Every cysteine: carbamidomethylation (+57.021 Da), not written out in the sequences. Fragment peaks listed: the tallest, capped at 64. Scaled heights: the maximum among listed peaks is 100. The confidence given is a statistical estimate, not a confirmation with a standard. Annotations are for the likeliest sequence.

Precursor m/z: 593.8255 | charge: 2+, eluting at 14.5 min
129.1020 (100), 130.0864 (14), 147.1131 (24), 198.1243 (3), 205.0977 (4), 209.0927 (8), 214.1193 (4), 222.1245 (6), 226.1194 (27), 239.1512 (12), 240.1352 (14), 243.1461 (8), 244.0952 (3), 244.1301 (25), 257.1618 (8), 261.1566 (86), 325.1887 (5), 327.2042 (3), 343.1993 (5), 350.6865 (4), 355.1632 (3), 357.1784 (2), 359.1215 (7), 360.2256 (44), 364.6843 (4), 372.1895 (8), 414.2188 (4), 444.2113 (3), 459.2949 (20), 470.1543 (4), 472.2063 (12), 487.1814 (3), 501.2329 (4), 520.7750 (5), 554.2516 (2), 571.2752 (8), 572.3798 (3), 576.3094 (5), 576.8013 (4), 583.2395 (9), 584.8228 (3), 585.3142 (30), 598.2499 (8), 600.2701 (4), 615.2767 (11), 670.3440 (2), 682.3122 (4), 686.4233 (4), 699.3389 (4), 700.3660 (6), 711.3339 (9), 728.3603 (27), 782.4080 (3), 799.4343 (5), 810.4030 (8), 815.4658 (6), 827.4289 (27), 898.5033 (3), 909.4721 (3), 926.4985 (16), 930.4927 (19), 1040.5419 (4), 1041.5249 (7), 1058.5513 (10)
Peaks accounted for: 147.1131 y1 +K; 261.1566 y2 +N; 360.2256 y3 +V; 459.2949 y4 +V; 572.3798 y5 +I; 686.4233 y6 +N; 815.4658 y7 +E; 930.4927 y8 +D; 1058.5513 y9 +Q; 257.1618 b2 +KQ; 372.1895 b3 +D; 501.2329 b4 +E; 615.2767 b5 +N; 728.3603 b6 +I; 364.6843 b6(2+); 827.4289 b7 +V; 414.2188 b7(2+); 926.4985 b8 +V; 1040.5419 b9 +N; 520.7750 b9(2+); 129.1020 y1-H2O; 130.0864 y1-NH3; 243.1461 y2-H2O; 244.1301 y2-NH3; 343.1993 y3-NH3; 1041.5249 y9-NH3; 239.1512 b2-H2O; 240.1352 b2-NH3; 355.1632 b3-NH3; 598.2499 b5-NH3; 711.3339 b6-NH3; 810.4030 b7-NH3; 909.4721 b8-NH3; 700.3660 a6; 799.4343 a7; 898.5033 a8; 584.8228 parent-H2O(2+); 585.3142 parent-NH3(2+); 214.1193 int VN; 244.0952 int QD; 327.2042 int NIV; 357.1784 int ENI; 359.1215 int DEN; 472.2063 int DENI; 487.1814 int QDEN
Ranking: {"KQDENIVVNK": 0.99}
Cleavages seen: 9 of 9
Measured neutral mass: 1185.636 Da

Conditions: Organism: Lathyrus oleraceus. Recorded for this sample: material: chloroplast membrane fraction; extract: sucrose gradient membrane fraction, in-gel tryptic digest. Cleaved with trypsin. Acquired on Orbitrap Eclipse.